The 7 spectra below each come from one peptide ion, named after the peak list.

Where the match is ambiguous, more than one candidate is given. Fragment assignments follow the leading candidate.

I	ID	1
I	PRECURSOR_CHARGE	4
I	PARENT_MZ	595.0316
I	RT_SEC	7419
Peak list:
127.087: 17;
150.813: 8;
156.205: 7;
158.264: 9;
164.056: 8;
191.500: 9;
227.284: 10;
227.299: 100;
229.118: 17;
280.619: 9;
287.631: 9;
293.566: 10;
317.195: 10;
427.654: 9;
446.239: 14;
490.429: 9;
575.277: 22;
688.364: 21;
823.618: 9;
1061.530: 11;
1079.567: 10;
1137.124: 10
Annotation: 317.195 -> y3, 446.239 -> y4, 575.277 -> y5, 688.364 -> y6, 1061.530 -> y9, 229.118 -> b2
Interpretation: VEVNAEDEETTVEMILEEAAR
Probability correct: 0.90
Alternative assignments: none
Precursor mass error: -1.2 ppm | Backbone bonds with an ion: 6 of 20 | Observed mass: 2376.097 Da

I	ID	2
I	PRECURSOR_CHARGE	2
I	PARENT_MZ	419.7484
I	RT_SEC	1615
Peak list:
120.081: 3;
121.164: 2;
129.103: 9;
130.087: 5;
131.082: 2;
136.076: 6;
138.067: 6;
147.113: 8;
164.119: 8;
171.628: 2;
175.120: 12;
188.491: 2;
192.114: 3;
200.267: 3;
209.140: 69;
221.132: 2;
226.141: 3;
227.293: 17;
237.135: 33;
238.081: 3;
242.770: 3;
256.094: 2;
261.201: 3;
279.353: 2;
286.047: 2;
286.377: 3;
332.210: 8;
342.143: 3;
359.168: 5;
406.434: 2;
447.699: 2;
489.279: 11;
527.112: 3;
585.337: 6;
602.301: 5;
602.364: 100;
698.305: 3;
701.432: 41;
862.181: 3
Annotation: 175.120 -> y1, 489.279 -> y4, 602.364 -> y5, 701.432 -> y6, 237.135 -> b2, 359.168 -> y3-NH3, 585.337 -> y5-NH3, 332.210 -> b3-H2O, 209.140 -> a2
Interpretation: HVLLSNR
Probability correct: 0.90
Alternative assignments: none
Precursor mass error: +0.2 ppm | Backbone bonds with an ion: 4 of 6 | Observed mass: 837.482 Da

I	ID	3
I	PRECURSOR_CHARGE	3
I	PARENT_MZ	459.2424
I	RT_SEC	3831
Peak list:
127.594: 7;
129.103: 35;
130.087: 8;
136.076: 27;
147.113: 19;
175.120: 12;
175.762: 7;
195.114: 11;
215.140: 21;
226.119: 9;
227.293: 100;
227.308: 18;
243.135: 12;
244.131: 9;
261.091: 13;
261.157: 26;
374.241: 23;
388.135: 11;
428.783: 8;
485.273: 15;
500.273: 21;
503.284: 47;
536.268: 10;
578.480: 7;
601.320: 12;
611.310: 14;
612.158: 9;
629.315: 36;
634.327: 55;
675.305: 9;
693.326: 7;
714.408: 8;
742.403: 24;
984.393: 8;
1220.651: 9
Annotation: 147.113 -> y1, 261.157 -> y2, 374.241 -> y3, 503.284 -> y4, 634.327 -> y5, 500.273 -> b4, 629.315 -> b5, 742.403 -> b6, 129.103 -> y1-H2O, 130.087 -> y1-NH3, 244.131 -> y2-NH3, 485.273 -> y4-H2O, 611.310 -> b5-H2O, 601.320 -> a5, 714.408 -> a6, 215.140 -> int(LE-CO), 243.135 -> int(LE), 261.091 -> int(ME), 388.135 -> int(EEE)
Interpretation: KLEEELMELNK
Probability correct: 0.99
Alternative assignments: none
Precursor mass error: -0.8 ppm | Backbone bonds with an ion: 7 of 10 | Observed mass: 1374.705 Da

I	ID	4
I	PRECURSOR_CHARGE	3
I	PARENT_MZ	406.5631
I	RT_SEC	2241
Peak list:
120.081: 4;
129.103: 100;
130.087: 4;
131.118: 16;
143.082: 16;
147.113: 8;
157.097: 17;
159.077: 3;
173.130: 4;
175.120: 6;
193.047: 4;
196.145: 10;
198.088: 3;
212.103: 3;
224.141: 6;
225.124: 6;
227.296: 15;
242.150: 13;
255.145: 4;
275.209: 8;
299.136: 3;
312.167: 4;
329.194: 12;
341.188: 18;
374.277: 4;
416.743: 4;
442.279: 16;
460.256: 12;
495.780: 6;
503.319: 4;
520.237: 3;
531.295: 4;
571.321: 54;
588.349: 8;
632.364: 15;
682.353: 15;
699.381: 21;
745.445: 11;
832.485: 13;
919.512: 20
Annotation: 147.113 -> y1, 275.209 -> y2, 374.277 -> y3, 503.319 -> y4, 632.364 -> y5, 745.445 -> y6, 832.485 -> y7, 416.743 -> y7²⁺, 919.512 -> y8, 460.256 -> y8²⁺, 495.780 -> y9²⁺, 531.295 -> y10²⁺, 157.097 -> b2, 130.087 -> y1-NH3, 129.103 -> a2, 143.082 -> int(AA), 159.077 -> int(AS), 242.150 -> int(VAA)
Interpretation: GVAASSLEEVKK
Probability correct: 0.99
Alternative assignments: none
Precursor mass error: +0.9 ppm | Backbone bonds with an ion: 10 of 11 | Observed mass: 1216.667 Da

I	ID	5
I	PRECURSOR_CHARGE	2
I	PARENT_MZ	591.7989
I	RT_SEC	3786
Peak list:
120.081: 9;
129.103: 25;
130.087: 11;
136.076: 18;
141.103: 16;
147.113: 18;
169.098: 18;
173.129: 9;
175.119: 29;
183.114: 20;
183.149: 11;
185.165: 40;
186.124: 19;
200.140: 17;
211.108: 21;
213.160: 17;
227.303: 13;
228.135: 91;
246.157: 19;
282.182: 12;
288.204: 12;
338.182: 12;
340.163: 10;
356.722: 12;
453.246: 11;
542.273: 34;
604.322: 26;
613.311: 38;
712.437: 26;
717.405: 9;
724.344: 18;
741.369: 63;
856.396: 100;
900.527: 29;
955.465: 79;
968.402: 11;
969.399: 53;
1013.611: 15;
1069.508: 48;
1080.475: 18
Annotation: 175.119 -> y1, 338.182 -> y2, 542.273 -> y4, 613.311 -> y5, 741.369 -> y6, 856.396 -> y7, 955.465 -> y8, 1069.508 -> y9, 228.135 -> b2, 724.344 -> y6-NH3, 211.108 -> b2-NH3, 200.140 -> a2, 120.081 -> Imm-F, 136.076 -> Imm-Y
Interpretation: INVDQAGFYR
Probability correct: 0.99
Alternative assignments: none
Precursor mass error: +0.3 ppm | Backbone bonds with an ion: 8 of 9 | Observed mass: 1181.583 Da

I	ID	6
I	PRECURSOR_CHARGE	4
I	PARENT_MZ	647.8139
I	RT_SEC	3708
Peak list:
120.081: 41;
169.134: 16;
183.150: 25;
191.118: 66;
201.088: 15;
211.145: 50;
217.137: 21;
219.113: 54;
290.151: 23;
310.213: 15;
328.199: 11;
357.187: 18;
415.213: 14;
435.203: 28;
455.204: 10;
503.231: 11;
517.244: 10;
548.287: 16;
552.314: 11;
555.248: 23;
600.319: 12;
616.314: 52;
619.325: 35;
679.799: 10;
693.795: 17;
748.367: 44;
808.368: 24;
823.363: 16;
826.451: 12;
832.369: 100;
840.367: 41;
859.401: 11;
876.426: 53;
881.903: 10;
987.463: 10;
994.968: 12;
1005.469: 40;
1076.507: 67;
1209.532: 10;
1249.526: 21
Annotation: 415.213 -> y3, 1209.532 -> y10, 832.369 -> y14²⁺, 555.248 -> y14³⁺, 881.903 -> y15²⁺, 517.244 -> b6, 616.314 -> b7, 826.451 -> b9, 823.363 -> y14-H2O²⁺, 552.314 -> b7-CH4SO, 290.151 -> a3, 310.213 -> int(VPL), 455.204 -> int(PGYH)
Interpretation: IM[+15.9949]GAAGVPLVPGYHGHEQDIDHMK
Probability correct: 0.90
Alternative assignments: none
Precursor mass error: -1.8 ppm | Backbone bonds with an ion: 6 of 23 | Observed mass: 2587.226 Da

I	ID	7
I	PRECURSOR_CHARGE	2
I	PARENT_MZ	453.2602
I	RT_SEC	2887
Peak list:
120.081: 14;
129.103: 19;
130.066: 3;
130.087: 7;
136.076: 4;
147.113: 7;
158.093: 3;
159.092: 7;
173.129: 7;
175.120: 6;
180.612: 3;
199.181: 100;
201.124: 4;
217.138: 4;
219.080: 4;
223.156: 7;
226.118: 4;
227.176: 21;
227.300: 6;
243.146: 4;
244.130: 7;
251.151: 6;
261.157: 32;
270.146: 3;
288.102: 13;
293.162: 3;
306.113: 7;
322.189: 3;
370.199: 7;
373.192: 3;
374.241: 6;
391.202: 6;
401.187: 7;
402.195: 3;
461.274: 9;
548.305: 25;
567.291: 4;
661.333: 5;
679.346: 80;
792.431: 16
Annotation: 147.113 -> y1, 261.157 -> y2, 374.241 -> y3, 461.274 -> y4, 548.305 -> y5, 679.346 -> y6, 792.431 -> y7, 227.176 -> b2, 129.103 -> y1-H2O, 130.087 -> y1-NH3, 243.146 -> y2-H2O, 244.130 -> y2-NH3, 661.333 -> y6-H2O, 199.181 -> a2, 173.129 -> int(SI-CO), 201.124 -> int(SI), 219.080 -> int(MS), 288.102 -> int(MSS-H2O), 306.113 -> int(MSS)
Interpretation: LIMSSINK
Probability correct: 0.99
Alternative assignments: none
Precursor mass error: +0.7 ppm | Backbone bonds with an ion: 7 of 7 | Observed mass: 904.506 Da

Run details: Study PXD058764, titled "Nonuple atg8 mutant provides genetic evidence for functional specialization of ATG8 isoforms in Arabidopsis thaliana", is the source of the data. The sample material stems from Arabidopsis thaliana. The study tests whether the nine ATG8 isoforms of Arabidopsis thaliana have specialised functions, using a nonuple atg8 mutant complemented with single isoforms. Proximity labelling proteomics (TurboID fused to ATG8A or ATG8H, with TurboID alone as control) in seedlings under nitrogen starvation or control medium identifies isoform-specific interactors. Recorded for this sample: strain: Col-0; material: seedlings, 7-day-old; extract: streptavidin pull-down of biotinylated proteins, on-bead trypsin digest. Proteolytic enzyme: trypsin. MS2 spectra: HCD, acquired on Orbitrap Exploris 480.